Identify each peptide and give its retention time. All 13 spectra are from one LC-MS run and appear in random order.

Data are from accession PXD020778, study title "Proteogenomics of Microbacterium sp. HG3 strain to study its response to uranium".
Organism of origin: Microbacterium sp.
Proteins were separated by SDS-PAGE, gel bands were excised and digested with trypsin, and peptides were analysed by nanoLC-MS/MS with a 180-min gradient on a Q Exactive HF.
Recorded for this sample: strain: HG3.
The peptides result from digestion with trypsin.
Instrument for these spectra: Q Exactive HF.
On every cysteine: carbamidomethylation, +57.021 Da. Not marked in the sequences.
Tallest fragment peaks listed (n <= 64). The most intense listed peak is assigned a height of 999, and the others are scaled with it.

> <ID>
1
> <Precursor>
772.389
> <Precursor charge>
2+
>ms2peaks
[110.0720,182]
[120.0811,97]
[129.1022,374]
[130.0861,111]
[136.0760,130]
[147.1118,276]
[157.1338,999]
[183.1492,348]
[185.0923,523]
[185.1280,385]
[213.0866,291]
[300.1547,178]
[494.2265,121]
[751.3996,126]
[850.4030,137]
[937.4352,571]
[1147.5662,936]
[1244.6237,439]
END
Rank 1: AIDPPISIQDSMEK, probability 0.99
Matched peaks:
157.13	a2
1147.57	y10
937.44	y8
185.09	int. DP-28
1244.62	y11
185.13	b2
129.10	y1-18
213.09	int. DP
147.11	y1
300.15	b3
850.40	y7
494.23	y4
130.09	y1-17
Retention time: 61.9 min

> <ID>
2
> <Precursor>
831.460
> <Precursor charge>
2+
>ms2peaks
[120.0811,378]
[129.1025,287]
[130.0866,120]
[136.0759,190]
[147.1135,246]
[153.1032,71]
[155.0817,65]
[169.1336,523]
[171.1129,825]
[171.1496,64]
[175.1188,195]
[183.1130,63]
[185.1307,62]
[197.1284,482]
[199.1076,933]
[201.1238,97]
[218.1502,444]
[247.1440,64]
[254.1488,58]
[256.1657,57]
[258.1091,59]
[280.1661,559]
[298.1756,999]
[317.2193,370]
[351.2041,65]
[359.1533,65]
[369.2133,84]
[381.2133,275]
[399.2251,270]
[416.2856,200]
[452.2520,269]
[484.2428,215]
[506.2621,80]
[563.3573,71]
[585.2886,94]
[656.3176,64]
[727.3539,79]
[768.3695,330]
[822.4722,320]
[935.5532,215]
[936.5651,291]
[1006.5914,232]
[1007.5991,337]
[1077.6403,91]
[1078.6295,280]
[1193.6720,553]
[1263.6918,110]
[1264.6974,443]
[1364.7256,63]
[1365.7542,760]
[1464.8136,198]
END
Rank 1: TPVTADAALSTAFVVAK, probability 0.99
Matched peaks:
298.18	b3
199.11	b2
171.11	a2
280.17	b3-18
169.13	int. PV-28
197.13	int. PV
218.15	y2
120.08	immonium F
317.22	y3
822.47	y8
129.10	y1-18
381.21	b4-18
399.23	b4
452.25	b5-18
147.11	y1
1006.59	y10
484.24	int. PVTAD
935.55	y9
416.29	y4
130.09	y1-17
1263.69	y13
201.12	y2-17
585.29	b6
1077.64	y11
369.21	int. PVTA
727.35	b8
563.36	y5
359.15	int. TADA
656.32	b7
247.14	int. FV
1364.73	y14
258.11	int. ADA
256.17	int. AAL
Retention time: 78.3 min

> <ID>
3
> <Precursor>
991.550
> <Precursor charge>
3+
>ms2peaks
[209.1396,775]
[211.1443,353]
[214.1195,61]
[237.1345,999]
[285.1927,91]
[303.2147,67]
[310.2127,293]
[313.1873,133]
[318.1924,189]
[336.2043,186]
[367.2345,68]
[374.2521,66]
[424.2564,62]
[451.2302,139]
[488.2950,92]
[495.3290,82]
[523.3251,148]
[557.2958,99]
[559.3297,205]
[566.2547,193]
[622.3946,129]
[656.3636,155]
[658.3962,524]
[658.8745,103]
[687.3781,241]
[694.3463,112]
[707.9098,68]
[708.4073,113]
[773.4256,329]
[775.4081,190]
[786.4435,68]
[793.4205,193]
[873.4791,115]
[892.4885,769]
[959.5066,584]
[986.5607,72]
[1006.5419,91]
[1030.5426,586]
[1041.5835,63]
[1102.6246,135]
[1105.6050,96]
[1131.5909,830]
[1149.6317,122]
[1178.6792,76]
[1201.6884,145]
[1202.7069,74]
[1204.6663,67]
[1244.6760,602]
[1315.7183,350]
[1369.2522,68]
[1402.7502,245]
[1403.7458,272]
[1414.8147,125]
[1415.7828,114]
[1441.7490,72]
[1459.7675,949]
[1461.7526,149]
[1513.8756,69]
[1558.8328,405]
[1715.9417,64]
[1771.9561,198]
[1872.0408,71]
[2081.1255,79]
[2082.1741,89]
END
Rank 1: HVVDDKVVPIVGGVVGSALTAWDVANAKR, probability 0.99
Matched peaks:
237.13	b2
1459.77	y14
1131.59	y10
209.14	a2
892.49	b8
1244.68	y11
1030.54	y9
959.51	y8
658.40	y6
1558.83	y15
211.14	int. PI
773.43	y7
310.21	int. VPI
1403.75	y13 13C
1402.75	y13
559.33	y5
1771.96	y18
793.42	b7
566.25	b5
775.41	b7-18
318.19	b3-18
336.20	b3
523.33	int. PIVGGV
1201.69	b11
451.23	b4
1102.62	b10
313.19	int. VGGV
1414.81	b14
708.41	b14^2+ 13C
694.35	b6
557.30	y10-18^2+
488.30	y4
2081.13	y21
1441.75	y14-18
1513.88	b15
367.23	int. PIVG
707.91	b14^2+
303.21	y2
374.25	y3
424.26	int. PIVGG
214.12	int. VGG
Retention time: 96.7 min

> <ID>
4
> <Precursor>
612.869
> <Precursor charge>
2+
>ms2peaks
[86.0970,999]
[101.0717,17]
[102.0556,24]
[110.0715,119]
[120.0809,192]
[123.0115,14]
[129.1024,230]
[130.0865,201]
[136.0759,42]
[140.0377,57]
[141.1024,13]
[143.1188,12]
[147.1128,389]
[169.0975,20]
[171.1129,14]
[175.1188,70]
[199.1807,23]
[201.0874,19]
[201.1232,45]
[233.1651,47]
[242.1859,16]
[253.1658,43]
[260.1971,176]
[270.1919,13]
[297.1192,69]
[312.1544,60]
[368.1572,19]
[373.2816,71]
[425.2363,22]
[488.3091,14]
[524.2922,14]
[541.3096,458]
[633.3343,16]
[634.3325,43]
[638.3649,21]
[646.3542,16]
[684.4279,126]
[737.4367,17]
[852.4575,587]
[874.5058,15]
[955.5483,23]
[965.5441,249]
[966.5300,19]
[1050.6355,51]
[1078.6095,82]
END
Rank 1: IRGVDPVDIIK, probability 0.99
Matched peaks:
86.10	immonium L/I
852.46	b8
541.31	b5
147.11	y1
965.54	b9
129.10	y1-18
130.09	y1-17
260.20	y2
684.43	y6
373.28	y3
312.15	int. VDP
253.17	b2-17
955.55	y9
638.36	b6
737.44	b7
242.19	y2-18
488.31	y4
270.19	b2
Retention time: 49.2 min

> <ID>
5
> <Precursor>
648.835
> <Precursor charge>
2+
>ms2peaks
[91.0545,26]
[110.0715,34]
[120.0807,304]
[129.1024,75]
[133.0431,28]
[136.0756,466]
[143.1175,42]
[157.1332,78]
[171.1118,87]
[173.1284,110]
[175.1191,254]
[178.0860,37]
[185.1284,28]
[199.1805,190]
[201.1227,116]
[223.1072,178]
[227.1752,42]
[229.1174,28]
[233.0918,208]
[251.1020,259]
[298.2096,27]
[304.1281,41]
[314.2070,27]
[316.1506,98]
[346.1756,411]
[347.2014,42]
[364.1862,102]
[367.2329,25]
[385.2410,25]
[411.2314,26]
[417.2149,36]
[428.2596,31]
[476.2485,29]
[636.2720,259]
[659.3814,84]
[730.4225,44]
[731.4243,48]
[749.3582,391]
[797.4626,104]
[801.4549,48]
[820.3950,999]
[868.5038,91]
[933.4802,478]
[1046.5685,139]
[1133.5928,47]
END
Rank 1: YSLIALCETAR, probability 0.99
Matched peaks:
820.40	y7
933.48	y8
136.08	immonium Y
346.18	b3-18
749.36	y6
636.27	y5
251.10	b2
175.12	y1
233.09	b2-18
199.18	int. LI-28
223.11	a2
1046.57	y9
364.19	b3
157.13	int. IA-28
1133.59	y10
347.20	y3
227.18	int. LI
476.25	y4
133.04	immonium C(cam)
185.13	int. IA
314.21	int. SLI
298.21	int. LIA
385.24	int. SLIA
Looks chimeric with: SLDLAGQLAPGVR/2 at m/z 648.87, with b2 201.12, b3 316.15, y4 428.26, y8 797.46, y9 868.50
Retention time: 64.1 min

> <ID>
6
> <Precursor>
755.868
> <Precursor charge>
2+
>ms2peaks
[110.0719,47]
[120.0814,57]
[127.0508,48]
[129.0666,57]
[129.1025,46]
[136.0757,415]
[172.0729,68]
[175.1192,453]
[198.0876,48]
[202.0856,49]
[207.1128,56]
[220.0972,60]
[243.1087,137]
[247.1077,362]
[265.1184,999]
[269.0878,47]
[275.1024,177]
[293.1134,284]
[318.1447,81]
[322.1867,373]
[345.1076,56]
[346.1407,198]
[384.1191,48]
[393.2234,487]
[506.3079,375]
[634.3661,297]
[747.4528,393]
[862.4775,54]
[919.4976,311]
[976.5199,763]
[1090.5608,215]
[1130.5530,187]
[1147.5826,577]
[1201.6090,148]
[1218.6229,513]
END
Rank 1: EYAGNGGDLQLAFR, probability 0.99
Matched peaks:
265.12	a2
976.52	y9
1147.58	y11
1218.62	y12
393.22	y3
175.12	y1
136.08	immonium Y
747.45	y6
506.31	y4
322.19	y2
919.50	y8
634.37	y5
293.11	b2
1090.56	y10
346.14	b3-18
1130.55	y11-17
275.10	b2-18
243.11	int. AGN
172.07	int. GN
129.07	int. AG
120.08	immonium F
862.48	y7
Retention time: 63.1 min

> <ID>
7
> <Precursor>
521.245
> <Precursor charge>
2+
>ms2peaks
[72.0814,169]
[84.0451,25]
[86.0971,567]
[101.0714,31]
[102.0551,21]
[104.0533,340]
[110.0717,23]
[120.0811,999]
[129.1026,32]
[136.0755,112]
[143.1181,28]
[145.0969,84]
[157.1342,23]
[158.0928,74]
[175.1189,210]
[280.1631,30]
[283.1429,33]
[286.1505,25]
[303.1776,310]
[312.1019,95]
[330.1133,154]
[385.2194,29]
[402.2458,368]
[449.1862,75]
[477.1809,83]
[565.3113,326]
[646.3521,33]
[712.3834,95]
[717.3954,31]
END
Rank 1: (pyro)-QSMFYVGAR, probability 0.99
Matched peaks:
120.08	immonium F
402.25	y4
104.05	immonium M
565.31	y5
303.18	y3
175.12	y1
72.08	immonium V
330.11	b3
136.08	immonium Y
312.10	b3-18
712.38	y6
477.18	b4
449.19	a4
158.09	y1-17
101.07	immonium Q
385.22	y4-17
286.15	y3-17
84.05	a1
Retention time: 77.7 min

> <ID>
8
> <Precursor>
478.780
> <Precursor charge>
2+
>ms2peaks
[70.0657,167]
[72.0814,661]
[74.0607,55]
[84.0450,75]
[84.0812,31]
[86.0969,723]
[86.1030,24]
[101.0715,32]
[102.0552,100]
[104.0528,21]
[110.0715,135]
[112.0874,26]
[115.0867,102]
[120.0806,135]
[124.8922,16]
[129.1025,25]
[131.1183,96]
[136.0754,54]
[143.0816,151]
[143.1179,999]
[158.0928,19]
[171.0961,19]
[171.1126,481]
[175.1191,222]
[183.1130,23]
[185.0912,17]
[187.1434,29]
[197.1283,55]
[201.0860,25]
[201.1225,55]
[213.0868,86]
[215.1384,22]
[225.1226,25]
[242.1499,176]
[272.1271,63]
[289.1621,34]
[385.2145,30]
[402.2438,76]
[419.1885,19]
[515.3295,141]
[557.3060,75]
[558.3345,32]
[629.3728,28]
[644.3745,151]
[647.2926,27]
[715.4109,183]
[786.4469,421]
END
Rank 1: AVAAELLNR, probability 0.99
Matched peaks:
143.12	a2
86.10	immonium L/I
72.08	immonium V
171.11	b2
786.45	y7
175.12	y1
715.41	y6
242.15	b3
143.08	int. AA
644.37	y5
515.33	y4
115.09	int. AA-28
102.06	immonium E
402.24	y3
84.05	immonium E-18
289.16	y2
112.09	immonium R-17
201.09	int. AE
158.09	y1-17
Retention time: 37.4 min

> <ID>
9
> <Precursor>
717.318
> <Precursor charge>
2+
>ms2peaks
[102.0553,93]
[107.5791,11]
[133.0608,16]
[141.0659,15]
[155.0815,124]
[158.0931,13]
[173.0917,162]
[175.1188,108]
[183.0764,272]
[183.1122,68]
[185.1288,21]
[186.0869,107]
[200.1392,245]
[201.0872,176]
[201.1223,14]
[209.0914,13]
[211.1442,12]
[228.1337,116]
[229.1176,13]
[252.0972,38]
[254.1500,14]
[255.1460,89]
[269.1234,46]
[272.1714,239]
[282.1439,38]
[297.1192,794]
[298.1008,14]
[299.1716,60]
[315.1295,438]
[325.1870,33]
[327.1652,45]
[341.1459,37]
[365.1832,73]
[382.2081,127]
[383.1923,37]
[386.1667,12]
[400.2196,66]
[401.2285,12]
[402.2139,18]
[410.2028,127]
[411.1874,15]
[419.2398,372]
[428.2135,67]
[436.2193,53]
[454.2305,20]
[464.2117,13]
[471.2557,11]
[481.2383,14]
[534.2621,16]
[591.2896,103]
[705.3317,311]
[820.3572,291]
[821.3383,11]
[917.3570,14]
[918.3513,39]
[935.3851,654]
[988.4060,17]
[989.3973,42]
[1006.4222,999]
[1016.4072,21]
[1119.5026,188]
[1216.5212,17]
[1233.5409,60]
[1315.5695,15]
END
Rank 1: EANLADDNGDFPR, probability 0.99
Matched peaks:
1006.42	y9
297.12	b3-18
935.39	y8
315.13	b3
419.24	y3
705.33	y6
820.36	y7
183.08	b2-18
200.14	int. NL-28
272.17	y2
1119.50	y10
201.09	b2
173.09	a2
410.20	b4-18
228.13	int. NL
175.12	y1
186.09	int. AN
591.29	y5
102.06	a1
255.15	y2-17
428.21	b4
400.22	a4
1233.54	y11
299.17	int. ANL
989.40	y9-17
918.35	y8-17
185.13	int. LA
402.21	y3-17
988.41	y9-18
1216.52	y11-17
534.26	y4
411.19	b4-17
298.10	b3-17
481.24	b5-18
158.09	y1-17
401.23	y3-18
Retention time: 38.9 min

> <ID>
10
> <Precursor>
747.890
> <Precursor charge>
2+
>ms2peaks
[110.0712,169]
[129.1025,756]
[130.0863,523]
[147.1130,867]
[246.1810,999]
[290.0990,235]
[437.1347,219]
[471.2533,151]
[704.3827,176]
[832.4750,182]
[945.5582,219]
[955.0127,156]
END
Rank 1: SSDM(ox)ILKLETDVK, probability 0.99
Matched peaks:
246.18	y2
147.11	y1
129.10	y1-18
130.09	y1-17
290.10	b3
945.56	y8
437.13	b4
832.48	y7
704.38	y6
Retention time: 44.5 min

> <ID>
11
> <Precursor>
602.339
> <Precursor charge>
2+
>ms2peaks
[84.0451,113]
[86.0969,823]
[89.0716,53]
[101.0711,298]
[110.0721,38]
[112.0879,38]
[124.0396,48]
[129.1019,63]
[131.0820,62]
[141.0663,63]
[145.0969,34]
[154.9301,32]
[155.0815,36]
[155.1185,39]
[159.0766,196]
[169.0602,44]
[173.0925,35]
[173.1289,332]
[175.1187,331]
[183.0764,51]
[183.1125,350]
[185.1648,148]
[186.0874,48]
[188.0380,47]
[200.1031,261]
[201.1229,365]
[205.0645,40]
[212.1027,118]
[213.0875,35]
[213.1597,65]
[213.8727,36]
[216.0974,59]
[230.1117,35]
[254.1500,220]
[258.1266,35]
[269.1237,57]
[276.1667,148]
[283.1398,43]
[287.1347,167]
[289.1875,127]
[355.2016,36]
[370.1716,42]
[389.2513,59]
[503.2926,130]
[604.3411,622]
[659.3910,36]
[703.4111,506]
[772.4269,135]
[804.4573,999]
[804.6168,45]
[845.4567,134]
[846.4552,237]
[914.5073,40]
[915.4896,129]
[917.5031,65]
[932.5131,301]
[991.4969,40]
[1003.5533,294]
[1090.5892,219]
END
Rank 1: LSAQTVTNITR, probability 0.99
Matched peaks:
804.46	y7
86.10	immonium L/I
604.34	y5
703.41	y6
201.12	b2
183.11	b2-18
173.13	a2
175.12	y1
932.51	y8
101.07	immonium Q
1003.55	y9
200.10	int. AQ
254.15	b3-18
1090.59	y10
159.08	int. SA
287.13	int. SAQ
276.17	y2
503.29	y4
915.49	y8-17
212.10	int. QT-18
84.05	immonium Q-17
141.07	int. SA-18
131.08	int. SA-28
216.10	int. TN
389.25	y3
269.12	int. SAQ-18
914.51	y8-18
112.09	immonium R-17
230.11	int. QT
Retention time: 35.0 min

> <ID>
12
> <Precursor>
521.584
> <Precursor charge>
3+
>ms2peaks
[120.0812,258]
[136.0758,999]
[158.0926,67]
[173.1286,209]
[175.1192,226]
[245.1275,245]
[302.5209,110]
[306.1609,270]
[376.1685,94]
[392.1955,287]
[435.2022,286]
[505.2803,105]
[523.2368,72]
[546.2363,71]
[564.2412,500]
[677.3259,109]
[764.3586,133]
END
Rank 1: MPFFLYSLEEMR, probability 0.99
Matched peaks:
136.08	immonium Y
564.24	y4
392.20	int. PFF
435.20	y3
306.16	y2
120.08	immonium F
245.13	int. PF
175.12	y1
764.36	y6
677.33	y5
505.28	int. PFFL
376.17	b3
523.24	b4
546.24	y4-18
158.09	y1-17
Retention time: 112.5 min

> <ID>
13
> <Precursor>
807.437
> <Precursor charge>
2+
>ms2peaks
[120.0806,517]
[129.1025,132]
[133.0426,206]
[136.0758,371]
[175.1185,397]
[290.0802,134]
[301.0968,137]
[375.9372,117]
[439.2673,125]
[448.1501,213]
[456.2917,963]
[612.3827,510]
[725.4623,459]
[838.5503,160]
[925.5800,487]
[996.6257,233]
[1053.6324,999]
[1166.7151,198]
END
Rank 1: ASCELGASLLGVPALR, probability 0.85; ASCELGASILGVPALR, probability 0.15
Mass alone cannot separate the I and L versions.
Matched peaks for the first candidate:
1053.63	y11
456.29	y4
612.38	y6
925.58	y9
725.46	y7
175.12	y1
996.63	y10
448.15	b4
133.04	immonium C(cam)
1166.72	y12
838.55	y8
301.10	b3-18
290.08	int. CE
439.27	y4-17
Retention time: 86.4 min